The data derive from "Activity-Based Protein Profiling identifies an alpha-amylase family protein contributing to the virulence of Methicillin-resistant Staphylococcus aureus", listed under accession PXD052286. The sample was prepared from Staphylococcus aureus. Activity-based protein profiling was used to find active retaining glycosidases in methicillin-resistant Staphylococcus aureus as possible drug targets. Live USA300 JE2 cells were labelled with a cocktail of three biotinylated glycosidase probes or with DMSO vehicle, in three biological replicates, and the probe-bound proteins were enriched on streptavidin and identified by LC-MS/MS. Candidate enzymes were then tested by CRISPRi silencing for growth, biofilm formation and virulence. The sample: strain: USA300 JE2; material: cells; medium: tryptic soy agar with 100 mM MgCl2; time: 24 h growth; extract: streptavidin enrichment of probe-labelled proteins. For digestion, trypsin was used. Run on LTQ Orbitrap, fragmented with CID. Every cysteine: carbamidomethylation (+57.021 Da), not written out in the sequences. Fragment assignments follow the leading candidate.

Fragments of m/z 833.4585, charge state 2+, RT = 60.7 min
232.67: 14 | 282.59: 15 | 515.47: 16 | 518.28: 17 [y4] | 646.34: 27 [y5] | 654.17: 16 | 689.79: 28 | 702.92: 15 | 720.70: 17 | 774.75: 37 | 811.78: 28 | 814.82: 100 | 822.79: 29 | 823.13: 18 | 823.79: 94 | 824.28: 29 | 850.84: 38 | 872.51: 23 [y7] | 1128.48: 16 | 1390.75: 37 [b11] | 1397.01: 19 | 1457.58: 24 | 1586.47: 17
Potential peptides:
- YQFLEILLQEIEK, probability 90%
Modified residues: none; Theoretical neutral mass: 1664.9025 Da; Mass error: -0.0 ppm; Intensity explained: 15%; Backbone bonds with an ion: 4 of 12; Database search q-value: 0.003